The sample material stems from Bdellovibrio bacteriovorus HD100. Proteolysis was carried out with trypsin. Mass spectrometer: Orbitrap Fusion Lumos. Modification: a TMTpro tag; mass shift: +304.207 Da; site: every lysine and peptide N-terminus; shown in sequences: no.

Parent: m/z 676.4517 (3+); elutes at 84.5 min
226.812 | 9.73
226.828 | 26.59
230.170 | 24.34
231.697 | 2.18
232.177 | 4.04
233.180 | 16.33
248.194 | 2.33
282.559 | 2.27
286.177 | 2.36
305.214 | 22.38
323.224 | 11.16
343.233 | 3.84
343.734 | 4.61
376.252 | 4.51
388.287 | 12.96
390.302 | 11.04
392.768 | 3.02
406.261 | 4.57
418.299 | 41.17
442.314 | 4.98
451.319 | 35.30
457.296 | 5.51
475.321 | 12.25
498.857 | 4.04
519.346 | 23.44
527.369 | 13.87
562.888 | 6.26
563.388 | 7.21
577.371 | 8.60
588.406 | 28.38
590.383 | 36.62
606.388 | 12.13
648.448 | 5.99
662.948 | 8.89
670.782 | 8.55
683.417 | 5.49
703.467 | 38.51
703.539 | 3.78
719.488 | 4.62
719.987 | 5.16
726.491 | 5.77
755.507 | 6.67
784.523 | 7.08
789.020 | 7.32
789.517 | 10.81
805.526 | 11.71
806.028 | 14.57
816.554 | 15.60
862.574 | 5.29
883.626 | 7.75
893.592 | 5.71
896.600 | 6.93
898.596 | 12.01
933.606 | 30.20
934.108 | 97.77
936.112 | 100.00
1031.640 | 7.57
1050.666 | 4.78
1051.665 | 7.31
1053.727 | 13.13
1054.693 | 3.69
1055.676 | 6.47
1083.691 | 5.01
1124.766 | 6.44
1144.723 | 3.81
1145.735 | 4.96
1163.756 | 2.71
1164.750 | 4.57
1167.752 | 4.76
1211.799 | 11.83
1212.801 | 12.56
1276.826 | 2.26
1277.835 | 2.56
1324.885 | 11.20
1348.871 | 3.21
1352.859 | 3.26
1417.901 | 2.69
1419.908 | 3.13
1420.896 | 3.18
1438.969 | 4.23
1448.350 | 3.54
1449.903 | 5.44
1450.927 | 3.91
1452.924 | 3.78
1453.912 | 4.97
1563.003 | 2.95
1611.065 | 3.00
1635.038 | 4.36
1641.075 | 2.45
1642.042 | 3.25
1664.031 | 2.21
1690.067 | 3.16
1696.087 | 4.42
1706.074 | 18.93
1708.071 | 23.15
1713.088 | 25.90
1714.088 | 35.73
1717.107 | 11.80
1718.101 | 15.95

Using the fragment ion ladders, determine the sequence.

Charge 3+ and m/z 676.4517 put the neutral mass of the precursor at 2026.333 Da.

From a start of water plus a proton (19.018), the y ions read from the C-terminal end:
y1 451.319: +432.301 = K(+304.21)
y2 883.626: +432.307 = K(+304.21)
y4 1053.727: +170.101 = a gap that fits A + V, or G + L/I (order open)
y5 1124.766: +71.039 = A
y6 1211.799: +87.033 = S
y7 1324.885: +113.086 = L/I
The whole peptide (MH+) lies 702.46 above the last y ion, matching an unresolved gap

b ladder as read from the N-terminus, with a proton (1.007) as the base:
b1 418.299: +417.292 = L/I with the terminal +304.21
b2 519.346: +101.047 = T
b3 590.383: +71.037 = A
b4 703.467: +113.084 = L/I
b5 816.554: +113.087 = L/I
b ion 1031.640: +215.086 = a gap that fits N + T, or Q + S (order open)
b ion 1144.723: +113.083 = L/I
Spacing between the final b ion and MH+ minus water: 864.61 = a gap consistent with K(+304.21) + K(+304.21)

Joining the ladders at b 1031.640 and y 1053.727: 57.02 = G

The matching peptide is LTAILSAGLKK; 2026.334 Da is its calculated mass. Caveat: nothing in these steps tells L from I.

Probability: 99%
What each peak is:
internal-TAI 286.177
intact tag 305.214
a1 390.302
b1 418.299
y2++ 442.314
y1 451.319
y3++ 498.857
b2 519.346
y4++ 527.369
y5++ 562.888
y5++ 13C 563.388
b3 590.383
y7++ 662.948
prec-NH3+++ 670.782
b4 703.467
y8++ 719.488
y8++ 13C 719.987
b10++ 789.020
b10++ 13C 789.517
y10++ 805.526
y10++ 13C 806.028
b5 816.554
y2 883.626
b8 1031.640
y4 1053.727
y5 1124.766
b9 1144.723
b9 13C 1145.735
y6 1211.799
y6 13C 1212.801
y7 1324.885